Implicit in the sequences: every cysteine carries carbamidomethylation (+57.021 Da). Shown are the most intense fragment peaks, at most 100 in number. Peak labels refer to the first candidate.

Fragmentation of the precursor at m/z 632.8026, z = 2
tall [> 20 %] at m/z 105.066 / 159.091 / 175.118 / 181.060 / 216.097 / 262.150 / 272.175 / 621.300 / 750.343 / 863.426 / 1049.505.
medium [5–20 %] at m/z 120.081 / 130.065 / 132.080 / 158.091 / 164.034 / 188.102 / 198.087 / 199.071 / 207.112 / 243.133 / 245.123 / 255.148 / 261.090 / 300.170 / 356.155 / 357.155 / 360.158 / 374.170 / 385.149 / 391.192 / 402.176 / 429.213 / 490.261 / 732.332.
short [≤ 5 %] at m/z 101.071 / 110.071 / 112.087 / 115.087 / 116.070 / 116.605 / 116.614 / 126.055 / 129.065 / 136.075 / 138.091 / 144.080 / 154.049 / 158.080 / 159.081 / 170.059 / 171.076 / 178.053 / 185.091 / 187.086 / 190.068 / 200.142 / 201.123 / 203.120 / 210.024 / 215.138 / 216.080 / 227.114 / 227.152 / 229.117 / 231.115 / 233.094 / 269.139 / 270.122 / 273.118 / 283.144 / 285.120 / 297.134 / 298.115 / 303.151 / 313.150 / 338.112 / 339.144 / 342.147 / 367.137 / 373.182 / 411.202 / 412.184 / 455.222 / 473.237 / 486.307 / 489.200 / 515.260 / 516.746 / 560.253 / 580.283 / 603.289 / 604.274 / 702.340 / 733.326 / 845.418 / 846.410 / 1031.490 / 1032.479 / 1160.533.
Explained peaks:
175.118,y1 +R
262.150,y2 +S
391.192,y3 +E
490.261,y4 +V
621.300,y5 +M
750.343,y6 +E
863.426,y7 +L
1049.505,y8 +W
216.097,b2 +SQ
402.176,b3 +W
515.260,b4 +L
158.091,y1-NH3
245.123,y2-NH3
373.182,y3-H2O
473.237,y4-NH3
603.289,y5-H2O
604.274,y5-NH3
732.332,y6-H2O
845.418,y7-H2O
1031.490,y8-H2O
1032.479,y8-NH3
516.746,y8-NH3++
1160.533,y9-NH3
580.283,y9-H2O++
198.087,b2-H2O
199.071,b2-NH3
385.149,b3-NH3
188.102,a2
201.123,internal-VE-CO
203.120,internal-MV-CO
215.138,internal-LE-CO
229.117,internal-VE
231.115,internal-MV
233.094,internal-EM-CO
243.133,internal-LE
261.090,internal-EM
272.175,internal-WL-CO
300.170,internal-WL
342.147,internal-EMV-H2O
360.158,internal-EMV
374.170,internal-LEM
411.202,internal-WLE-H2O
429.213,internal-WLE
489.200,internal-EMVE
560.253,internal-WLEM
101.071,imm Q
112.087,imm R-NH3
159.091,imm W
Candidate peptides:
  SQWLEMVESR - 99%
Calculated mass: 1263.5918 Da
Bond coverage: 8 of 9
Protein: Kinesin-associated protein 3 (Kifap3, P70188)
Taxon: Mus musculus
Neutral mass: 1263.591 Da
Cleavage: one end was not made by the enzyme
Order taken from the database: S1-Q2

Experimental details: Taxonomy: Mus musculus. Digestion was done with trypsin. Tandem mass spectra were obtained on Q Exactive by means of HCD fragmentation.